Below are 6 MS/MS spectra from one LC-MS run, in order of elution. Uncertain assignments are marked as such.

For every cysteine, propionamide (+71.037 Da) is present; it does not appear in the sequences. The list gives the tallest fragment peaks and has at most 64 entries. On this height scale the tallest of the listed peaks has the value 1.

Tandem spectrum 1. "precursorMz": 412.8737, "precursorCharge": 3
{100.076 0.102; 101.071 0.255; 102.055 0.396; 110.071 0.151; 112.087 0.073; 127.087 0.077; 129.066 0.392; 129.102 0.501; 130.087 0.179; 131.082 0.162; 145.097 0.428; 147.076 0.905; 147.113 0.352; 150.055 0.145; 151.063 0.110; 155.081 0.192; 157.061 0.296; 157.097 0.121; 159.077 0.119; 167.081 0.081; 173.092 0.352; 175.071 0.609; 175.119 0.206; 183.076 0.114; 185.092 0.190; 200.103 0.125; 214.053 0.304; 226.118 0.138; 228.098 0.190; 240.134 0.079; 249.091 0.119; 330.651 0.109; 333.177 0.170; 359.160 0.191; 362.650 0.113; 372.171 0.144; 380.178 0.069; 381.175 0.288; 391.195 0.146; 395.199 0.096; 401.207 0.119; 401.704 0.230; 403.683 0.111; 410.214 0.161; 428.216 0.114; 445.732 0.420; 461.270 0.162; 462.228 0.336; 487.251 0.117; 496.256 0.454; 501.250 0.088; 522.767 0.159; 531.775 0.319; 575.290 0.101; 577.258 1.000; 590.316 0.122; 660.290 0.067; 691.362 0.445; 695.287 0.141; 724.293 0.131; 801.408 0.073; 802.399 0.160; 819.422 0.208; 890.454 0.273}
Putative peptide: SSATAQTEKGEK
Probability correct: 99%
Modifications: none | Monoisotopic mass: 1235.5994 Da | Backbone bonds with an ion: 10 of 11 | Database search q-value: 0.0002 | Measured neutral mass: 1235.599 Da | Specificity: one end was not made by the enzyme
Interpreted peaks:
{100.076 0.102 [unassigned]; 101.071 0.255 [imm. Q]; 102.055 0.396 [imm. E]; 110.071 0.151 [unassigned]; 112.087 0.073 [unassigned]; 127.087 0.077 [unassigned]; 129.066 0.392 [unassigned]; 129.102 0.501 [y1-H2O+]; 130.087 0.179 [y1-NH3+]; 131.082 0.162 [internal SA-CO]; 145.097 0.428 [internal AT-CO]; 147.076 0.905 [a2+]; 147.113 0.352 [y1+]; 150.055 0.145 [unassigned]; 151.063 0.110 [unassigned]; 155.081 0.192 [internal AT-H2O]; 157.061 0.296 [b2-H2O+]; 157.097 0.121 [unassigned]; 159.077 0.119 [internal SA]; 167.081 0.081 [unassigned]; 173.092 0.352 [internal AT]; 175.071 0.609 [b2+]; 175.119 0.206 [unassigned]; 183.076 0.114 [unassigned]; 185.092 0.190 [unassigned]; 200.103 0.125 [internal AQ]; 214.053 0.304 [unassigned]; 226.118 0.138 [unassigned]; 228.098 0.190 [b3-H2O+]; 240.134 0.079 [unassigned]; 249.091 0.119 [unassigned]; 330.651 0.109 [unassigned]; 333.177 0.170 [y3+]; 359.160 0.191 [unassigned]; 362.650 0.113 [unassigned]; 372.171 0.144 [unassigned]; 380.178 0.069 [unassigned]; 381.175 0.288 [unassigned]; 391.195 0.146 [unassigned]; 395.199 0.096 [unassigned]; 401.207 0.119 [y7-H2O++]; 401.704 0.230 [y7-NH3++]; 403.683 0.111 [unassigned]; 410.214 0.161 [y7++]; 428.216 0.114 [unassigned]; 445.732 0.420 [y8++]; 461.270 0.162 [y4+]; 462.228 0.336 [unassigned]; 487.251 0.117 [y9-H2O++]; 496.256 0.454 [y9++]; 501.250 0.088 [unassigned]; 522.767 0.159 [y10-H2O++]; 531.775 0.319 [y10++]; 575.290 0.101 [y11++]; 577.258 1.000 [unassigned]; 590.316 0.122 [y5+]; 660.290 0.067 [unassigned]; 691.362 0.445 [y6+]; 695.287 0.141 [unassigned]; 724.293 0.131 [unassigned]; 801.408 0.073 [y7-H2O+]; 802.399 0.160 [y7-NH3+]; 819.422 0.208 [y7+]; 890.454 0.273 [y8+]}

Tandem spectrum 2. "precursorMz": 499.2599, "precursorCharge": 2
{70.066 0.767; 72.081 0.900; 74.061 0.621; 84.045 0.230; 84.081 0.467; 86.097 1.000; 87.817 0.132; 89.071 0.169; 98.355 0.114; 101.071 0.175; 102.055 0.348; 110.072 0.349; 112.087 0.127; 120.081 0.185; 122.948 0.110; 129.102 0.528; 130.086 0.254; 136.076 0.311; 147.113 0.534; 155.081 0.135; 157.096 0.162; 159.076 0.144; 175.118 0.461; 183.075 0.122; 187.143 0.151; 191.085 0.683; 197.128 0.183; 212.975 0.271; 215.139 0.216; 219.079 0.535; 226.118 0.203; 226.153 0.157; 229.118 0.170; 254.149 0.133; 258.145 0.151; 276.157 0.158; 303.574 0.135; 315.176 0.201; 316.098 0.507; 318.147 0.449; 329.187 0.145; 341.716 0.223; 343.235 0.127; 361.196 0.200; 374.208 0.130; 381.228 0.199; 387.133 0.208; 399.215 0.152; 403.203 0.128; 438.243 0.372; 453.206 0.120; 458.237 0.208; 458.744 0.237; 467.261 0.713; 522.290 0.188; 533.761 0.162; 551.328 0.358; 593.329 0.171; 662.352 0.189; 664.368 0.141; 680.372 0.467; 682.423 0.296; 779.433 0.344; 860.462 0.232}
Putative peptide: M(ox)AVELGPHK
Probability correct: 99%
Modifications: oxidation on M1 | Monoisotopic mass: 996.5063 Da | Backbone bonds with an ion: 6 of 8 | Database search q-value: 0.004 | Measured neutral mass: 996.505 Da | Specificity: one end was not made by the enzyme
Interpreted peaks:
{70.066 0.767 [imm. P]; 72.081 0.900 [imm. V]; 74.061 0.621 [unassigned]; 84.045 0.230 [imm. E-H2O]; 84.081 0.467 [imm. K-NH3]; 86.097 1.000 [imm. L/I]; 87.817 0.132 [unassigned]; 89.071 0.169 [unassigned]; 98.355 0.114 [unassigned]; 101.071 0.175 [unassigned]; 102.055 0.348 [imm. E]; 110.072 0.349 [imm. H]; 112.087 0.127 [unassigned]; 120.081 0.185 [unassigned]; 122.948 0.110 [unassigned]; 129.102 0.528 [y1-H2O+]; 130.086 0.254 [y1-NH3+]; 136.076 0.311 [unassigned]; 147.113 0.534 [y1+]; 155.081 0.135 [b2-CH4SO+]; 157.096 0.162 [unassigned]; 159.076 0.144 [unassigned]; 175.118 0.461 [unassigned]; 183.075 0.122 [unassigned]; 187.143 0.151 [unassigned]; 191.085 0.683 [a2+]; 197.128 0.183 [unassigned]; 212.975 0.271 [unassigned]; 215.139 0.216 [unassigned]; 219.079 0.535 [b2+]; 226.118 0.203 [unassigned]; 226.153 0.157 [unassigned]; 229.118 0.170 [internal VE]; 254.149 0.133 [b3-CH4SO+]; 258.145 0.151 [unassigned]; 276.157 0.158 [unassigned]; 303.574 0.135 [unassigned]; 315.176 0.201 [unassigned]; 316.098 0.507 [unassigned]; 318.147 0.449 [b3+]; 329.187 0.145 [unassigned]; 341.716 0.223 [unassigned]; 343.235 0.127 [unassigned]; 361.196 0.200 [unassigned]; 374.208 0.130 [unassigned]; 381.228 0.199 [y3+]; 387.133 0.208 [unassigned]; 399.215 0.152 [unassigned]; 403.203 0.128 [unassigned]; 438.243 0.372 [y4+]; 453.206 0.120 [unassigned]; 458.237 0.208 [unassigned]; 458.744 0.237 [unassigned]; 467.261 0.713 [p-CH4SO++]; 522.290 0.188 [unassigned]; 533.761 0.162 [unassigned]; 551.328 0.358 [y5+]; 593.329 0.171 [unassigned]; 662.352 0.189 [y6-H2O+]; 664.368 0.141 [unassigned]; 680.372 0.467 [y6+]; 682.423 0.296 [unassigned]; 779.433 0.344 [y7+]; 860.462 0.232 [unassigned]}

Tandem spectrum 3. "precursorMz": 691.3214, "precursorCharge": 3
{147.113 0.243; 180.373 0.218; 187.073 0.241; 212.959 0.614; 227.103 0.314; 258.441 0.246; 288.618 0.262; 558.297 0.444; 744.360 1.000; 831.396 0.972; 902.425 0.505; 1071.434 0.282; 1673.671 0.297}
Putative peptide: EPPESTAGTAEVASGEGPTGAR at M+1
Probability correct: 60%
Other possibilities: other, probability 40%
Measured neutral mass: 2070.942 Da (M+1 peak)
Interpreted peaks:
{147.113 0.243 [unassigned]; 180.373 0.218 [unassigned]; 187.073 0.241 [unassigned]; 212.959 0.614 [unassigned]; 227.103 0.314 [b2+]; 258.441 0.246 [unassigned]; 288.618 0.262 [unassigned]; 558.297 0.444 [y6+]; 744.360 1.000 [y8+]; 831.396 0.972 [y9+]; 902.425 0.505 [y10+]; 1071.434 0.282 [unassigned]; 1673.671 0.297 [unassigned]}

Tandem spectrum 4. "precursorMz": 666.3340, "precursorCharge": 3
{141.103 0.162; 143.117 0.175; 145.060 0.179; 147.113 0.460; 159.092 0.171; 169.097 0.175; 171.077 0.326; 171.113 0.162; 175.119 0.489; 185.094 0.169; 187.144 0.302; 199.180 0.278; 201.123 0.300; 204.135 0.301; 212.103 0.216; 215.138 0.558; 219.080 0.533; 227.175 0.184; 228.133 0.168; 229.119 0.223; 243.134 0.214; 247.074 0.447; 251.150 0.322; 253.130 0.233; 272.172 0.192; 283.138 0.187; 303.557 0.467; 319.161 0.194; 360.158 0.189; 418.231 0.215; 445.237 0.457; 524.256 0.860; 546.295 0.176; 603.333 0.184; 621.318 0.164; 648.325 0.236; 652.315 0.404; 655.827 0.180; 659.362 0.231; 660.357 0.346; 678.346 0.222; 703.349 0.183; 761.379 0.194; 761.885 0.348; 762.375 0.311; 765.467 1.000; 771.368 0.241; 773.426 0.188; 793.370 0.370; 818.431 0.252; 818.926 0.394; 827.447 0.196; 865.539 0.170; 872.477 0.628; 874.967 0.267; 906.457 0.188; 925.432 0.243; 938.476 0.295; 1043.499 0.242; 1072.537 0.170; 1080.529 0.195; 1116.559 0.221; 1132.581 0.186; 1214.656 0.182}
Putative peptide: DMLLTLHQHLDLSSSER at M+2
Probability correct: 80%
Other possibilities: DMLLTLHQ(deam)HLDLSSSER at M+1, probability 10%
The 1 Da shift has two readings: isotope or deamidation.
Measured neutral mass: 1995.980 Da (M+2 peak)
Interpreted peaks (top candidate):
{141.103 0.162 [unassigned]; 143.117 0.175 [unassigned]; 145.060 0.179 [unassigned]; 147.113 0.460 [unassigned]; 159.092 0.171 [unassigned]; 169.097 0.175 [unassigned]; 171.077 0.326 [unassigned]; 171.113 0.162 [unassigned]; 175.119 0.489 [y1+]; 185.094 0.169 [unassigned]; 187.144 0.302 [unassigned]; 199.180 0.278 [unassigned]; 201.123 0.300 [unassigned]; 204.135 0.301 [unassigned]; 212.103 0.216 [unassigned]; 215.138 0.558 [unassigned]; 219.080 0.533 [a2+]; 227.175 0.184 [unassigned]; 228.133 0.168 [unassigned]; 229.119 0.223 [unassigned]; 243.134 0.214 [unassigned]; 247.074 0.447 [b2+]; 251.150 0.322 [unassigned]; 253.130 0.233 [unassigned]; 272.172 0.192 [unassigned]; 283.138 0.187 [unassigned]; 303.557 0.467 [unassigned]; 319.161 0.194 [unassigned]; 360.158 0.189 [b3+]; 418.231 0.215 [unassigned]; 445.237 0.457 [unassigned]; 524.256 0.860 [unassigned]; 546.295 0.176 [unassigned]; 603.333 0.184 [unassigned]; 621.318 0.164 [unassigned]; 648.325 0.236 [unassigned]; 652.315 0.404 [unassigned]; 655.827 0.180 [unassigned]; 659.362 0.231 [unassigned]; 660.357 0.346 [unassigned]; 678.346 0.222 [y6+]; 703.349 0.183 [unassigned]; 761.379 0.194 [unassigned]; 761.885 0.348 [y13++]; 762.375 0.311 [unassigned]; 765.467 1.000 [unassigned]; 771.368 0.241 [unassigned]; 773.426 0.188 [unassigned]; 793.370 0.370 [y7+]; 818.431 0.252 [y14++]; 818.926 0.394 [y14++ isotope]; 827.447 0.196 [unassigned]; 865.539 0.170 [unassigned]; 872.477 0.628 [unassigned]; 874.967 0.267 [y15++]; 906.457 0.188 [y8+]; 925.432 0.243 [unassigned]; 938.476 0.295 [unassigned]; 1043.499 0.242 [y9+]; 1072.537 0.170 [b9-NH3+]; 1080.529 0.195 [unassigned]; 1116.559 0.221 [unassigned]; 1132.581 0.186 [unassigned]; 1214.656 0.182 [unassigned]}

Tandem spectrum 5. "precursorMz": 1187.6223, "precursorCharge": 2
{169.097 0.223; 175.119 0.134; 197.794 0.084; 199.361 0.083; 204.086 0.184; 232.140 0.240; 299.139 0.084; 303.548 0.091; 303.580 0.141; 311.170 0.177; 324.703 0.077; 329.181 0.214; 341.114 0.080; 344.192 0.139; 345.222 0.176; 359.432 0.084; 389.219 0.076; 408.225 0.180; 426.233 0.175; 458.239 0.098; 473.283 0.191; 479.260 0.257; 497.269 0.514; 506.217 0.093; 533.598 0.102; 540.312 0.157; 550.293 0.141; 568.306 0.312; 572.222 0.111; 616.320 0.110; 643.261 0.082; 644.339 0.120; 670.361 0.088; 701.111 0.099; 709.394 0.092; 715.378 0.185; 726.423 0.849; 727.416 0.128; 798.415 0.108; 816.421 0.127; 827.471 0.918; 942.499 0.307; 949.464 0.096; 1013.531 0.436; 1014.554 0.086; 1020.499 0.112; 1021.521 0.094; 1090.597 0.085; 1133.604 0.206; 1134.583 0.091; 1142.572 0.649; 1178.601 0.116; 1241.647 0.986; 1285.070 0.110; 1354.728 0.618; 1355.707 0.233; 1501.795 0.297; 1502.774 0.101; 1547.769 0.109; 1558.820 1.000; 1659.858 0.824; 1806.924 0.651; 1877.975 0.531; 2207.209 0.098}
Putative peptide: APASK(ac)AFTGFIVEADTPGVQIGR
Probability correct: 85%
Other possibilities: other, probability 15%
Modifications: acetylation on K5 | Monoisotopic mass: 2373.2329 Da | Backbone bonds with an ion: 17 of 22 | Measured neutral mass: 2373.230 Da
Interpreted peaks:
{169.097 0.223 [b2+]; 175.119 0.134 [y1+]; 197.794 0.084 [unassigned]; 199.361 0.083 [unassigned]; 204.086 0.184 [unassigned]; 232.140 0.240 [y2+]; 299.139 0.084 [unassigned]; 303.548 0.091 [unassigned]; 303.580 0.141 [unassigned]; 311.170 0.177 [internal ASK(ac)-H2O]; 324.703 0.077 [unassigned]; 329.181 0.214 [internal ASK(ac)]; 341.114 0.080 [unassigned]; 344.192 0.139 [unassigned]; 345.222 0.176 [y3+]; 359.432 0.084 [unassigned]; 389.219 0.076 [internal K(ac)AF]; 408.225 0.180 [unassigned]; 426.233 0.175 [internal PASK(ac)]; 458.239 0.098 [unassigned]; 473.283 0.191 [y4+]; 479.260 0.257 [b5-H2O+]; 497.269 0.514 [b5+]; 506.217 0.093 [unassigned]; 533.598 0.102 [unassigned]; 540.312 0.157 [a6+]; 550.293 0.141 [b6-H2O+]; 568.306 0.312 [b6+]; 572.222 0.111 [unassigned]; 616.320 0.110 [unassigned]; 643.261 0.082 [unassigned]; 644.339 0.120 [internal PASK(ac)AF]; 670.361 0.088 [unassigned]; 701.111 0.099 [unassigned]; 709.394 0.092 [y7-NH3+]; 715.378 0.185 [b7+]; 726.423 0.849 [y7+]; 727.416 0.128 [unassigned]; 798.415 0.108 [b8-H2O+]; 816.421 0.127 [b8+]; 827.471 0.918 [y8+]; 942.499 0.307 [y9+]; 949.464 0.096 [unassigned]; 1013.531 0.436 [y10+]; 1014.554 0.086 [unassigned]; 1020.499 0.112 [b10+]; 1021.521 0.094 [unassigned]; 1090.597 0.085 [unassigned]; 1133.604 0.206 [b11+]; 1134.583 0.091 [unassigned]; 1142.572 0.649 [y11+]; 1178.601 0.116 [p-H2O++]; 1241.647 0.986 [y12+]; 1285.070 0.110 [unassigned]; 1354.728 0.618 [y13+]; 1355.707 0.233 [unassigned]; 1501.795 0.297 [y14+]; 1502.774 0.101 [unassigned]; 1547.769 0.109 [b15+]; 1558.820 1.000 [y15+]; 1659.858 0.824 [y16+]; 1806.924 0.651 [y17+]; 1877.975 0.531 [y18+]; 2207.209 0.098 [unassigned]}

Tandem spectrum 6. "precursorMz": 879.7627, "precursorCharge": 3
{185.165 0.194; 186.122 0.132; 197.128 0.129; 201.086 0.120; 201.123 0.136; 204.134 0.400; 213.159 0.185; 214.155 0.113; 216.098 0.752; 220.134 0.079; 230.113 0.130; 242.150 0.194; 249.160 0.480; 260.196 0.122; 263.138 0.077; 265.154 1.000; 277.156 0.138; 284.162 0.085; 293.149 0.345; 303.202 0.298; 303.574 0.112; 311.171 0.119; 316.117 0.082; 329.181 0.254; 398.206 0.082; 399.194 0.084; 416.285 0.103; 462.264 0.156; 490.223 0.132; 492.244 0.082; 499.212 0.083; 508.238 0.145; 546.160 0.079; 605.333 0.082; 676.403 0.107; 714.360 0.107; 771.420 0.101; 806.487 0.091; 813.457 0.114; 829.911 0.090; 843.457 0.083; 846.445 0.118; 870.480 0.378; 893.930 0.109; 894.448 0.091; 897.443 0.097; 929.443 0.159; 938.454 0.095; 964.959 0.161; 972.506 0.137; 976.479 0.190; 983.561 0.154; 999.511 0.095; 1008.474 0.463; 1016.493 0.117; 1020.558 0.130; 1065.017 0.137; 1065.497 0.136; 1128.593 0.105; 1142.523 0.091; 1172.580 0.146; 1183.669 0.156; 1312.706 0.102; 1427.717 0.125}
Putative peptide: TGAVYLCPLTAHKNDCERM(ox)DIK at M+1
Probability correct: 55%
Other possibilities: other, probability 45%
Measured neutral mass: 2636.266 Da (M+1 peak)
Interpreted peaks:
{185.165 0.194 [unassigned]; 186.122 0.132 [unassigned]; 197.128 0.129 [unassigned]; 201.086 0.120 [unassigned]; 201.123 0.136 [unassigned]; 204.134 0.400 [unassigned]; 213.159 0.185 [unassigned]; 214.155 0.113 [unassigned]; 216.098 0.752 [unassigned]; 220.134 0.079 [unassigned]; 230.113 0.130 [b3+]; 242.150 0.194 [unassigned]; 249.160 0.480 [unassigned]; 260.196 0.122 [y2+]; 263.138 0.077 [unassigned]; 265.154 1.000 [unassigned]; 277.156 0.138 [unassigned]; 284.162 0.085 [unassigned]; 293.149 0.345 [unassigned]; 303.202 0.298 [unassigned]; 303.574 0.112 [unassigned]; 311.171 0.119 [b4-H2O+]; 316.117 0.082 [unassigned]; 329.181 0.254 [b4+]; 398.206 0.082 [unassigned]; 399.194 0.084 [unassigned]; 416.285 0.103 [unassigned]; 462.264 0.156 [unassigned]; 490.223 0.132 [unassigned]; 492.244 0.082 [b5+]; 499.212 0.083 [unassigned]; 508.238 0.145 [unassigned]; 546.160 0.079 [unassigned]; 605.333 0.082 [b6+]; 676.403 0.107 [unassigned]; 714.360 0.107 [unassigned]; 771.420 0.101 [unassigned]; 806.487 0.091 [unassigned]; 813.457 0.114 [unassigned]; 829.911 0.090 [unassigned]; 843.457 0.083 [unassigned]; 846.445 0.118 [unassigned]; 870.480 0.378 [unassigned]; 893.930 0.109 [unassigned]; 894.448 0.091 [unassigned]; 897.443 0.097 [y15-CH4SO++]; 929.443 0.159 [y15++]; 938.454 0.095 [unassigned]; 964.959 0.161 [unassigned]; 972.506 0.137 [unassigned]; 976.479 0.190 [unassigned]; 983.561 0.154 [unassigned]; 999.511 0.095 [unassigned]; 1008.474 0.463 [unassigned]; 1016.493 0.117 [unassigned]; 1020.558 0.130 [unassigned]; 1065.017 0.137 [unassigned]; 1065.497 0.136 [unassigned]; 1128.593 0.105 [unassigned]; 1142.523 0.091 [unassigned]; 1172.580 0.146 [unassigned]; 1183.669 0.156 [unassigned]; 1312.706 0.102 [unassigned]; 1427.717 0.125 [unassigned]}

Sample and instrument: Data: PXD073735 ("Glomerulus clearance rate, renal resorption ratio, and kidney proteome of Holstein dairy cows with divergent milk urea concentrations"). Taxon: Bos taurus. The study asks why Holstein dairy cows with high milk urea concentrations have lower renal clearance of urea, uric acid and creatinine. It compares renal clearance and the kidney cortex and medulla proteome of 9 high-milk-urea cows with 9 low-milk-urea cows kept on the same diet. The sample: strain: German Holstein; material: kidney cortex and medulla; medium: total mixed ration, 15% crude protein. Cleaved with trypsin. Spectra from Q Exactive HF.